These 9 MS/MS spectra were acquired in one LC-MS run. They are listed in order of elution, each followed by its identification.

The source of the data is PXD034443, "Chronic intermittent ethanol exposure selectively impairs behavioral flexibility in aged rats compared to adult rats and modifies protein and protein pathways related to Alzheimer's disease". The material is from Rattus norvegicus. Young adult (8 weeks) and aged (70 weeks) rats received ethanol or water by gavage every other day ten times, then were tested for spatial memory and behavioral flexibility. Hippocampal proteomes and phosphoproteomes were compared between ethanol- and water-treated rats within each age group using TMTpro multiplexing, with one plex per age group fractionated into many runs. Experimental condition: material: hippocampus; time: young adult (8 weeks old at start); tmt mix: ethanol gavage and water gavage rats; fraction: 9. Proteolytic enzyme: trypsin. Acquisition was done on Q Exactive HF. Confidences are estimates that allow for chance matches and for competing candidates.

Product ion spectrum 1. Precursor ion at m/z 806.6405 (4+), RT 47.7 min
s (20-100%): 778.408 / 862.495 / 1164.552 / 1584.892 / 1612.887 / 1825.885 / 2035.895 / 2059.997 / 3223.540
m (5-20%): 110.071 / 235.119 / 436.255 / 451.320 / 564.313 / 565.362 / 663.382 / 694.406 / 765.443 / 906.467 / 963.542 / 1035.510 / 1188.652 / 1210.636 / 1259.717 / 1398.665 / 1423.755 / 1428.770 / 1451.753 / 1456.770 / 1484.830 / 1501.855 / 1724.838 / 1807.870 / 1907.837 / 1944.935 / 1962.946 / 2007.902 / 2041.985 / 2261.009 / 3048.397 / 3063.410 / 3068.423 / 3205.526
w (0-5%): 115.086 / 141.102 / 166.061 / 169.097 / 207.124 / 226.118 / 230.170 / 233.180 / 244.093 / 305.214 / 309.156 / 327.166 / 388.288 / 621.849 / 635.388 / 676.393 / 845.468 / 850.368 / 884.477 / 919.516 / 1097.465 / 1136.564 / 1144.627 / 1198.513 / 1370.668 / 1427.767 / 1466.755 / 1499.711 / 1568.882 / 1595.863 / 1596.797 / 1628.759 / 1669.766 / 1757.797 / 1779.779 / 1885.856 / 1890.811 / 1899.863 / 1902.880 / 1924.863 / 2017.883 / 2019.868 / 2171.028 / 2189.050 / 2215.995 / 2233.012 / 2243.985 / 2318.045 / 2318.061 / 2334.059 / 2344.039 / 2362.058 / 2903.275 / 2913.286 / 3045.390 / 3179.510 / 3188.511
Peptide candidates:
1. [TMTpro]-MQVDQEEPHTEEQQPQTPAENK[TMTpro] plus a sodium ion in place of a proton (+21.982 Da), site not determined: 0.90
What each peak is: 110.071: H immonium, 141.102: internal-PA-CO, 169.097: internal-PA, 207.124: internal-PH-CO, 226.118: internal-QP, 235.119: internal-PH, 244.093: internal-DQ, 305.214: intact tag, 309.156: internal-PQT-H2O, 327.166: internal-PQT, 436.255: b1, 451.320: y1, 564.313: b2, 565.362: y2, 635.388: a3, 663.382: b3, 676.393: y3-H2O, 694.406: y3, 765.443: y4, 778.408: b4, 845.468: y5-NH3, 862.495: y5, 906.467: b5, 963.542: y6, 1035.510: b6, 1136.564: a7, 1164.552: b7, 1188.652: y8, 1370.668: a9, 1398.665: b9, 1499.711: b10, 1628.759: b11, 1724.838: y12, 1779.779: b12, 1807.870: y13-H2O, 1825.885: y13, 1890.811: b13-NH3, 1907.837: b13, 1944.935: y14-H2O, 1962.946: y14, 2007.902: a14, 2017.883: b14-H2O, 2035.895: b14, 2041.985: y15-H2O, 2059.997: y15, 2171.028: y16-H2O, 2189.050: y16, 2233.012: a16, 2243.985: b16-NH3, 2261.009: b16, 2334.059: a17, 2344.039: b17-H2O, 2362.058: b17, 3223.540: p

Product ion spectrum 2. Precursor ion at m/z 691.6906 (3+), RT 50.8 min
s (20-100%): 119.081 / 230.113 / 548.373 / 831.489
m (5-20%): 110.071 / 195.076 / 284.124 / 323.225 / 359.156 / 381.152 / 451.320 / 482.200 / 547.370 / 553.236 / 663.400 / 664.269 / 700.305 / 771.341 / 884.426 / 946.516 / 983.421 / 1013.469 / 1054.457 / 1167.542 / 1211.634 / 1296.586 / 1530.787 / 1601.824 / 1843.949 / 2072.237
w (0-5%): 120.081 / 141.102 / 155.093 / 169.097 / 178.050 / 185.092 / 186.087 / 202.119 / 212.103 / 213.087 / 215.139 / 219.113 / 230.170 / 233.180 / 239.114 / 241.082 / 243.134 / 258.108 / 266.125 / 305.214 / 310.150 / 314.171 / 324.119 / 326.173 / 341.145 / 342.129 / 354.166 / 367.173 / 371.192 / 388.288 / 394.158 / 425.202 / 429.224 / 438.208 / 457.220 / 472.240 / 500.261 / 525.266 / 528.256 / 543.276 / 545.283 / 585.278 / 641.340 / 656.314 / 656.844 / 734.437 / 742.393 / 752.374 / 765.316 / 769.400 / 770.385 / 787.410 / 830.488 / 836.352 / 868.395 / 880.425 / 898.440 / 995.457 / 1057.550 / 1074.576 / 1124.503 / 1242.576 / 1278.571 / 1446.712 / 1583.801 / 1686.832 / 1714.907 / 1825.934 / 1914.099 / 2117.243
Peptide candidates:
1. TQELAFATHQDPADPK[TMTpro]: 0.99
What each peak is: 110.071: H immonium, 120.081: F immonium, 141.102: internal-PA-CO, 169.097: internal-PA, 202.119: a2, 212.103: b2-H2O, 213.087: b2-NH3, 215.139: internal-EL-CO, 219.113: internal-AF, 230.113: b2, 239.114: internal-TH, 243.134: internal-EL, 258.108: internal-QE, 266.125: internal-HQ, 284.124: internal-DPA, 305.214: intact tag, 310.150: internal-ATH, 314.171: internal-ELA, 341.145: b3-H2O, 342.129: b3-NH3, 359.156: b3, 367.173: internal-THQ, 371.192: internal-QEL, 381.152: internal-HQD, 438.208: internal-ATHQ, 451.320: y1, 457.220: internal-FATH, 472.240: b4, 482.200: internal-THQD, 525.266: b5-H2O, 543.276: b5, 548.373: y2, 656.844: y9++, 663.400: y3, 734.437: y4, 831.489: y5, 946.516: y6, 1057.550: y7-NH3, 1074.576: y7, 1211.634: y8, 1242.576: b11, 1530.787: y11, 1583.801: y12-H2O, 1601.824: y12, 1714.907: y13, 1825.934: y14-H2O, 1843.949: y14

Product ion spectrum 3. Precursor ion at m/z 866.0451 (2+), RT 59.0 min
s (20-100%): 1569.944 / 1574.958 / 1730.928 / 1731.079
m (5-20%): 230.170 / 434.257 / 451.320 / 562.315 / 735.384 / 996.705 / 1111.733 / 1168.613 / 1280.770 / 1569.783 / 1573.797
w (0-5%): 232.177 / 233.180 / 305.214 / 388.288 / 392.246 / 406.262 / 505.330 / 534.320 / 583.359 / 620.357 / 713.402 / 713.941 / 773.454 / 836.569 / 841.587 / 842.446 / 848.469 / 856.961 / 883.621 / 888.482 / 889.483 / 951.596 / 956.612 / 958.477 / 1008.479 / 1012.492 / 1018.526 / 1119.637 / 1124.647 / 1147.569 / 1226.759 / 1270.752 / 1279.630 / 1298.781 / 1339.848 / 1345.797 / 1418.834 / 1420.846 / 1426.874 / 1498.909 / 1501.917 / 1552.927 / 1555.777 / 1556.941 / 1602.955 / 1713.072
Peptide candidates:
1. [TMTpro]-SLDDLK[TMTpro]K[TMTpro]: 0.90
What each peak is: 305.214: intact tag, 392.246: b1, 451.320: y1, 505.330: b2, 620.357: b3, 735.384: b4, 848.469: b5, 883.621: y2, 996.705: y3, 1111.733: y4, 1226.759: y5, 1280.770: b6, 1339.848: y6, 1731.079: p

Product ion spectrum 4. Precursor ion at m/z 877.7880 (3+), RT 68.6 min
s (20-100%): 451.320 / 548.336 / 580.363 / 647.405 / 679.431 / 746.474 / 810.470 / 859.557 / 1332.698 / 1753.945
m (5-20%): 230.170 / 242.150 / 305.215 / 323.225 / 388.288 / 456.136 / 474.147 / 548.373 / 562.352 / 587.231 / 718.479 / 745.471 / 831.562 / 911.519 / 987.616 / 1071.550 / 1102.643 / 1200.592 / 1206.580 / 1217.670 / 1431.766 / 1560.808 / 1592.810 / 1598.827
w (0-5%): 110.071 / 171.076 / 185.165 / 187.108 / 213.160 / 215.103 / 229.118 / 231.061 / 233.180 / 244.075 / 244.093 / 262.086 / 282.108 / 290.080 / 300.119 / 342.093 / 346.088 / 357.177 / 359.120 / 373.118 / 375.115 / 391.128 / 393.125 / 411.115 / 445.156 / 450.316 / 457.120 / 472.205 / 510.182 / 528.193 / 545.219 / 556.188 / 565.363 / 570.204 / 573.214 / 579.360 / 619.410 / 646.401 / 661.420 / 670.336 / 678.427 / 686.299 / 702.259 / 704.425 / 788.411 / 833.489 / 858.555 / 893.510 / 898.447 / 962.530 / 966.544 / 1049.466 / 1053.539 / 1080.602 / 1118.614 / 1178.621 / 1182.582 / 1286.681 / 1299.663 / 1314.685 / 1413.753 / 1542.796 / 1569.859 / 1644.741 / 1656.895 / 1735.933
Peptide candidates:
1. K[TMTpro]DVVIQDDDVEC[Carbamidomethyl]TMVEK[TMTpro]: 0.99
What each peak is: 185.165: internal-VI-CO, 187.108: internal-DV-CO, 213.160: internal-VI, 215.103: internal-DV, 229.118: internal-VE, 231.061: internal-DD, 242.150: internal-IQ, 244.075: internal-C[Carbamidomethyl]T-H2O, 244.093: internal-QD, 262.086: internal-C[Carbamidomethyl]T, 290.080: internal-EC[Carbamidomethyl], 305.215: intact tag, 346.088: internal-DDD, 357.177: internal-IQD, 359.120: internal-QDD, 373.118: internal-EC[Carbamidomethyl]T-H2O, 375.115: internal-C[Carbamidomethyl]TM-H2O, 391.128: internal-EC[Carbamidomethyl]T, 393.125: internal-C[Carbamidomethyl]TM, 445.156: internal-DDDV, 451.320: y1, 472.205: internal-IQDD, 474.147: internal-QDDD, 548.336: b2, 562.352: y2-H2O, 580.363: y2, 619.410: a3, 647.405: b3, 661.420: y3-H2O, 679.431: y3, 718.479: a4, 746.474: b4, 810.470: y4, 831.562: a5, 859.557: b5, 893.510: y5-H2O, 911.519: y5, 987.616: b6, 1053.539: y6-H2O, 1071.550: y6, 1102.643: b7, 1182.582: y7-H2O, 1200.592: y7, 1217.670: b8, 1299.663: y8, 1314.685: b9-H2O, 1332.698: b9, 1413.753: b10-H2O, 1431.766: b10, 1542.796: b11-H2O, 1560.808: b11, 1644.741: y11

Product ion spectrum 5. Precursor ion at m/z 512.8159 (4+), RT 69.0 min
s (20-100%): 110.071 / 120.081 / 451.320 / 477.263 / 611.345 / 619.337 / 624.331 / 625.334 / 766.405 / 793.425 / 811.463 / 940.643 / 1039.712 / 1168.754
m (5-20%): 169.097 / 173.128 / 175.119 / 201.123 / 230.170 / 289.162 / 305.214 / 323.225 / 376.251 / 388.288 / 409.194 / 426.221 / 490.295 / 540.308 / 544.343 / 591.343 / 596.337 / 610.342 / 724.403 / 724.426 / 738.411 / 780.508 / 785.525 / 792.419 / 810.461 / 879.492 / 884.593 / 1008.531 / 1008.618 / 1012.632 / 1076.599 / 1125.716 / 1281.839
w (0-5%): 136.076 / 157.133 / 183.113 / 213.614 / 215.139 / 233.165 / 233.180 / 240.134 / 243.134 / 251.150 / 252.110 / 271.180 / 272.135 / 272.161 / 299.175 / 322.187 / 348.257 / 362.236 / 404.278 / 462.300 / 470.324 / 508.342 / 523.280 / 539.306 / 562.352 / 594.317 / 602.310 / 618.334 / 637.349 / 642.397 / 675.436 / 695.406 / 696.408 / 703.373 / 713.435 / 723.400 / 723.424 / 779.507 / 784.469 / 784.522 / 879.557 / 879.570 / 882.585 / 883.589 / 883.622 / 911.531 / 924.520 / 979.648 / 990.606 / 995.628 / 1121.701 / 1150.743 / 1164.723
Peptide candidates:
1. [TMTpro]-ANEFLEVGK[TMTpro]K[TMTpro] isolated at M+1: 0.99
What each peak is: 120.081: F immonium, 305.214: intact tag, 348.257: a1, 376.251: b1, 451.320: y1, 462.300: a2, 490.295: b2, 591.343: a3, 602.310: b3-NH3, 619.337: b3, 738.411: a4, 766.405: b4, 879.492: b5, 883.622: y2, 940.643: y3, 1008.531: b6, 1039.712: y4, 1150.743: y5-H2O, 1168.754: y5, 1281.839: y6

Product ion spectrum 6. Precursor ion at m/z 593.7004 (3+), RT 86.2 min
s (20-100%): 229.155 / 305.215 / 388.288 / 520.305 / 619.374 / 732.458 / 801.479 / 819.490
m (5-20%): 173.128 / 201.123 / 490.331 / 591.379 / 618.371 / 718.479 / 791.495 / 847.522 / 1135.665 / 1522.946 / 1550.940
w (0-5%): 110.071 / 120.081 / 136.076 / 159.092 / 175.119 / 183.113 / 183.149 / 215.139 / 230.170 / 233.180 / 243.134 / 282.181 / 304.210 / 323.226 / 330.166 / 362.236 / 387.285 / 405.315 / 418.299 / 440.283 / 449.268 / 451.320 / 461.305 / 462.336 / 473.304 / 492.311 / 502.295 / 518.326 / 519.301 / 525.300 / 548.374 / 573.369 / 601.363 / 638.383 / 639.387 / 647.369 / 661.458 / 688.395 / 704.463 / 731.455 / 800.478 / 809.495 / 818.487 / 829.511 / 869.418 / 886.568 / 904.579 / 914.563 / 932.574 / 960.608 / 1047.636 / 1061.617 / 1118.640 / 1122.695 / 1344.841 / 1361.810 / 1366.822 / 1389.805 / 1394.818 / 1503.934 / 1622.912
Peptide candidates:
1. [TMTpro]-GSAVISLEGK[TMTpro]PL: 0.99
What each peak is: 173.128: internal-IS-CO, 183.113: internal-IS-H2O, 201.123: internal-IS, 215.139: internal-LE-CO, 229.155: y2, 243.134: internal-LE, 305.215: intact tag, 330.166: internal-SLE, 362.236: b1, 449.268: b2, 462.336: internal-GK[TMTpro]-CO, 490.331: internal-GK[TMTpro], 492.311: a3, 502.295: b3-H2O, 520.305: b3, 591.379: a4, 601.363: b4-H2O, 619.374: b4, 661.458: y3, 704.463: a5, 718.479: y4, 732.458: b5, 791.495: a6, 801.479: b6-H2O, 819.490: b6, 829.511: y5-H2O, 847.522: y5, 904.579: a7, 914.563: b7-H2O, 932.574: b7, 960.608: y6, 1047.636: y7, 1061.617: b8, 1118.640: b9, 1522.946: a10, 1550.940: b10

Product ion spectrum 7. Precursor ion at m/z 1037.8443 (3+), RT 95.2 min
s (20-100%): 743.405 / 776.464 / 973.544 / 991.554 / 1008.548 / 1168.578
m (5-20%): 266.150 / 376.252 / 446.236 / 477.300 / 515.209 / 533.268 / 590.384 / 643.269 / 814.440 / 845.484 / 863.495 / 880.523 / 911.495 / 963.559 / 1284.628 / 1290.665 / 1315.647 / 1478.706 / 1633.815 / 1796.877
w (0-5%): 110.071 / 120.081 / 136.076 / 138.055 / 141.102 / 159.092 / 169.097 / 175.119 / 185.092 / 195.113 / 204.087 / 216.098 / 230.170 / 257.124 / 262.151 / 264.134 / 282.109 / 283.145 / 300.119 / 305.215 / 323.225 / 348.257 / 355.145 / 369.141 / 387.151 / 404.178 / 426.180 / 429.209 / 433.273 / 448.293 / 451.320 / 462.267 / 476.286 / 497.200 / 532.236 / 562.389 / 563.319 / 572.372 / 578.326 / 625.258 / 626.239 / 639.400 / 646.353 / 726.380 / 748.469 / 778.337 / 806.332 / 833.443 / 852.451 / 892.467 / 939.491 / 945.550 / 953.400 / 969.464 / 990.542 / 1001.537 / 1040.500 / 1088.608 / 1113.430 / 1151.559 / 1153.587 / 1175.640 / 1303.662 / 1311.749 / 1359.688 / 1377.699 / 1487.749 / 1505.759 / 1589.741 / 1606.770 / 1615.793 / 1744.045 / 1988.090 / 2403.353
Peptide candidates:
1. [TMTpro]-ATLWSQPSDSQQYFC[Carbamidomethyl]PPAPLSPSSR: 0.99
What each peak is: 120.081: F immonium, 136.076: Y immonium, 141.102: internal-PA-CO, 159.092: W immonium, 169.097: internal-PA, 175.119: y1, 185.092: internal-PS, 195.113: internal-PP, 216.098: internal-SQ, 257.124: internal-QQ, 262.151: y2, 266.150: internal-PPA, 282.109: internal-PSD-H2O, 300.119: internal-PSD, 305.215: intact tag, 348.257: a1, 355.145: internal-C[Carbamidomethyl]PP, 376.252: b1, 387.151: internal-PSDS, 426.180: internal-C[Carbamidomethyl]PPA, 429.209: y4-NH3, 446.236: y4, 476.286: internal-PPAPL, 477.300: b2, 515.209: internal-PSDSQ, 533.268: y5, 562.389: a3, 563.319: internal-PPAPLS, 572.372: b3-H2O, 590.384: b3, 643.269: internal-PSDSQQ, 646.353: y6, 726.380: y7-NH3, 743.405: y7, 748.469: a4, 776.464: b4, 814.440: y8, 845.484: b5-H2O, 863.495: b5, 911.495: y9, 963.559: a6, 973.544: b6-H2O, 990.542: y10-H2O, 991.554: b6, 1008.548: y10, 1088.608: b7, 1151.559: y11-NH3, 1168.578: y11, 1175.640: b8, 1290.665: b9, 1315.647: y12, 1359.688: b10-H2O, 1377.699: b10, 1478.706: y13, 1487.749: b11-H2O, 1505.759: b11, 1589.741: y14-NH3, 1606.770: y14, 1615.793: b12-H2O, 1633.815: b12, 1796.877: b13

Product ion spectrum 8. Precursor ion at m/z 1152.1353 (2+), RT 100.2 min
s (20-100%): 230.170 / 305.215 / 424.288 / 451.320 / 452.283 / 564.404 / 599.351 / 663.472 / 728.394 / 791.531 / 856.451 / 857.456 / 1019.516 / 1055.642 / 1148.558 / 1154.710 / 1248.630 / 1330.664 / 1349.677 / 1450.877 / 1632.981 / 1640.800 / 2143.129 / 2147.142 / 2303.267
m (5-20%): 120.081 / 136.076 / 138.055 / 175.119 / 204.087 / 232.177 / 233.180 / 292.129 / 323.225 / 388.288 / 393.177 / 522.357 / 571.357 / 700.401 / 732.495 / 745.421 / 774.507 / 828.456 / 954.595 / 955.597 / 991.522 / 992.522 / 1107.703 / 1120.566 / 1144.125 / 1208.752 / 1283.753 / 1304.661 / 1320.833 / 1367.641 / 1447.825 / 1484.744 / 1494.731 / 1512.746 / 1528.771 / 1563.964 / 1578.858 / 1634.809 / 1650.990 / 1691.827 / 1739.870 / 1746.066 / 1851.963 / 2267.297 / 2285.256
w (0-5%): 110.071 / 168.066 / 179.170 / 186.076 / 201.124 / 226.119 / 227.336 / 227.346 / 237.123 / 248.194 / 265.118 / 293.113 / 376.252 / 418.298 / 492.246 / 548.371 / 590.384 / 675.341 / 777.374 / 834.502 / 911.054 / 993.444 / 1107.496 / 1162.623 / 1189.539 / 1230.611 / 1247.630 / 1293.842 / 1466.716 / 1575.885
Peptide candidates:
1. [TMTpro]-FFEQYEVTYQVLK[TMTpro] isolated at M+1: 0.99
What each peak is: 120.081: F immonium, 136.076: Y immonium, 201.124: internal-VT, 237.123: internal-TY-CO, 265.118: internal-TY, 292.129: internal-QY, 293.113: internal-YE, 305.215: intact tag, 393.177: internal-TYQ, 424.288: a1, 451.320: y1, 452.283: b1, 492.246: internal-VTYQ, 564.404: y2, 571.357: a2, 599.351: b2, 663.472: y3, 700.401: a3, 728.394: b3, 774.507: y4-NH3, 791.531: y4, 828.456: a4, 856.451: b4, 857.456: b4 isotope, 954.595: y5, 955.597: y5 isotope, 991.522: a5, 992.522: a5 isotope, 1019.516: b5, 1055.642: y6, 1120.566: a6, 1148.558: b6, 1154.710: y7, 1230.611: b7-NH3, 1247.630: b7, 1248.630: b7 isotope, 1283.753: y8, 1330.664: b8-H2O, 1851.963: b12

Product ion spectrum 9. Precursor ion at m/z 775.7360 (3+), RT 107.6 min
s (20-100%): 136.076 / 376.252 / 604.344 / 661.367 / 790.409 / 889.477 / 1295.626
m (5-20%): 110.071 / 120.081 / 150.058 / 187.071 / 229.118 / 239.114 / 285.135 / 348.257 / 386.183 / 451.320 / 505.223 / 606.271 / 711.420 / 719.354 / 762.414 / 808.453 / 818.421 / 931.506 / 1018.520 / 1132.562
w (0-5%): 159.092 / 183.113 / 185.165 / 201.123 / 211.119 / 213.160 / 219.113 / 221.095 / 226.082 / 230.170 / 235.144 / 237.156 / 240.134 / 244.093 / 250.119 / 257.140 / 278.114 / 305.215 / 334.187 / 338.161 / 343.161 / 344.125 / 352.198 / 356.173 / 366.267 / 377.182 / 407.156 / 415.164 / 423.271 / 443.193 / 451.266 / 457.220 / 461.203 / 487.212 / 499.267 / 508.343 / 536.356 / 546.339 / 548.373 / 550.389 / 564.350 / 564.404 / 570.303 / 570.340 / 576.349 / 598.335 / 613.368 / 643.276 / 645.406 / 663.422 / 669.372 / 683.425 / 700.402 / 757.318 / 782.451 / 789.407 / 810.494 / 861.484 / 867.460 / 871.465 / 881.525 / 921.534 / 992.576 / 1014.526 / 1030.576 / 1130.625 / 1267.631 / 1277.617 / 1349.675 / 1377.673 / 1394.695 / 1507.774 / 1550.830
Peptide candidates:
1. [TMTpro]-APMGEVENYVIVLTHFAM: 0.99
What each peak is: 110.071: H immonium, 120.081: F immonium, 136.076: Y immonium, 150.058: y1, 185.165: internal-VI-CO, 187.071: internal-GE, 201.123: internal-EV-CO, 211.119: internal-TH-CO, 213.160: internal-VI, 219.113: internal-FA, 221.095: y2, 226.082: internal-EN-H2O, 229.118: internal-EV, 239.114: internal-TH, 244.093: internal-EN, 250.119: internal-NY-CO, 257.140: internal-HF-CO, 278.114: internal-NY, 285.135: internal-HF, 305.215: intact tag, 334.187: internal-LTH-H2O, 343.161: internal-VEN, 348.257: a1, 352.198: internal-LTH, 356.173: internal-HFA, 376.252: b1, 377.182: internal-NYV, 386.183: internal-THF, 407.156: internal-ENY, 415.164: internal-PMGE, 451.266: internal-VLTH, 457.220: internal-THFA, 487.212: y4-H2O, 499.267: internal-LTHF, 505.223: y4, 576.349: a3, 604.344: b3, 606.271: y5, 643.276: internal-PMGEVE, 661.367: b4, 719.354: y6, 762.414: a5, 790.409: b5, 818.421: y7, 861.484: a6, 871.465: b6-H2O, 889.477: b6, 931.506: y8, 1018.520: b7, 1030.576: y9, 1132.562: b8, 1267.631: a9, 1277.617: b9-H2O, 1295.626: b9, 1377.673: b10-NH3, 1394.695: b10, 1507.774: b11